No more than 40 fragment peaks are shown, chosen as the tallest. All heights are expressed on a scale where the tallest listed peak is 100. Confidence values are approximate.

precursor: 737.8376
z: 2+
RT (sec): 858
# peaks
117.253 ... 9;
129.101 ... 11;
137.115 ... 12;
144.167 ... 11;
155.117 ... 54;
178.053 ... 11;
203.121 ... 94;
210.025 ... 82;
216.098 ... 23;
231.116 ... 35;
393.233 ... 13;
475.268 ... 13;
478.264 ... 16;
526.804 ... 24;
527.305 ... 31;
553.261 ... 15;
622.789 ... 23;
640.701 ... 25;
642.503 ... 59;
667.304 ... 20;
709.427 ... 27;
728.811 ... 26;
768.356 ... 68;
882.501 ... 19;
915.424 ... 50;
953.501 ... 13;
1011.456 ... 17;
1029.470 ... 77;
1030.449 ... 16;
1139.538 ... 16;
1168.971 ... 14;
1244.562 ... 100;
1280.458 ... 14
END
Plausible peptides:
- VMSQNFTNC(cam)HTK(+8)	0.99
PTMs: carbamidomethylation on C9 and a heavy SILAC label on K12; Error: +1.5 ppm; Intensity explained: 53%; Bond coverage: 7 of 11; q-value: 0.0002; From protein: Ras GTPase-activating protein-binding protein 1 (G3BP1, Q13283); Position in protein: 65-76; Taxon: Homo sapiens; Precursor neutral mass: 1473.661 Da
Ion assignments: 1244.56 = y10; 203.12 = a2; 1029.47 = y8; 768.36 = y6; 915.42 = y7; 231.12 = b2; 216.10 = int. SQ; 622.79 = y10++; 667.30 = y5; 1011.46 = y8-H2O; 553.26 = y4; 393.23 = y3; 137.12 = y1-H2O

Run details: The sample analysed here came from Homo sapiens. Protein cleavage by trypsin. Instrument: Orbitrap Fusion Lumos, HCD.